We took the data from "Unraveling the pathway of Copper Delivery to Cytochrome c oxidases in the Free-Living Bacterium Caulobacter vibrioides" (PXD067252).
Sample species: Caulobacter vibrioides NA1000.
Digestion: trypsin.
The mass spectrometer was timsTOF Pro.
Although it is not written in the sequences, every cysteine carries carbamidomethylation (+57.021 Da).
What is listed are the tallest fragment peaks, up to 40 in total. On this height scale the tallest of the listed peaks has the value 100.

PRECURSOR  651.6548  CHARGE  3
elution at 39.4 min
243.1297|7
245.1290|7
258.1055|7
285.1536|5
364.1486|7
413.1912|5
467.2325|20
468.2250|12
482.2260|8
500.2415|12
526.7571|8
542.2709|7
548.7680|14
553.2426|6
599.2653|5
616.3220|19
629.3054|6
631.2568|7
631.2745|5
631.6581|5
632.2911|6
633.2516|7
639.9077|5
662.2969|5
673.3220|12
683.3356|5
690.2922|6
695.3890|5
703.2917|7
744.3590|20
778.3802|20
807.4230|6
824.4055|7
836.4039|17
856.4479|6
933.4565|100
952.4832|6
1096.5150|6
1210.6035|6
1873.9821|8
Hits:
#1 IMIEADALYPGYGFAGHK	probable, 90%
Mass error: -3.9 ppm; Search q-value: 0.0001; From protein: Ribonuclease HII (rnhB, B8GZ34); Taxon: Caulobacter vibrioides; Stretches of unproven order: I1-M2, I3-D6, G11-Y12, G13-K18
Explained peaks:
mz,ion
245.1290,b2
413.1912,int. FAGH
467.2325,y9^2
542.2709,y5-NH3
548.7680,y10^2
616.3220,y6
673.3220,b6
744.3590,b7
836.4039,y8
933.4565,y9
1096.5150,y10